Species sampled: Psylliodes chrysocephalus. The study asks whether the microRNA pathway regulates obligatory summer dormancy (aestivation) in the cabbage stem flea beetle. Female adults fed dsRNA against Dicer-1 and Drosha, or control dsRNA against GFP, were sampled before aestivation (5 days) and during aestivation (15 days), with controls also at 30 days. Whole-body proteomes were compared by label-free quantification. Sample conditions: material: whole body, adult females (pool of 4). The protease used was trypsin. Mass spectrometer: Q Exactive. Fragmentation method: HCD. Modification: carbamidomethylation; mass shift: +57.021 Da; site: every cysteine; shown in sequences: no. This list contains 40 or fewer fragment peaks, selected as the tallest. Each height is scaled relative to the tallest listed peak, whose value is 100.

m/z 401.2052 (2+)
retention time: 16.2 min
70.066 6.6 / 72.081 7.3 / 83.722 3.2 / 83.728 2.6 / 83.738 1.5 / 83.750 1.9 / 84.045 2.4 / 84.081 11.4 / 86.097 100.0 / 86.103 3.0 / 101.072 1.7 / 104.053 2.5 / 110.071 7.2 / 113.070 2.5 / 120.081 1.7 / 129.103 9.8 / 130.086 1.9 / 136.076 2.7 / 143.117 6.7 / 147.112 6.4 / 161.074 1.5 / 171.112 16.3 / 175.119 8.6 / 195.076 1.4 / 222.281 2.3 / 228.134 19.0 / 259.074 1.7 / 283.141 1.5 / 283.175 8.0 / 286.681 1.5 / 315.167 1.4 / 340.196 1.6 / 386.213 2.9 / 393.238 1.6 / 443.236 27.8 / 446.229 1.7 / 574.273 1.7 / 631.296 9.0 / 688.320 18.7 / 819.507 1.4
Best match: LGGMGGGPR
Assignment confidence: confident, 99%
Elemental formula: C32H56N12O10S | Error: -0.6 ppm | Matched intensity: 70% | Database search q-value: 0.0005 | Taxon: Psylliodes chrysocephalus
Interpreted peaks: immonium P = 70.07; immonium L/I = 86.10; immonium M = 104.05; a_2 = 143.12; b_2 = 171.11; y_1 = 175.12; b_3 = 228.13; y_4 = 386.21; y_5 = 443.24; y_6 = 574.27; y_7 = 631.30; y_8 = 688.32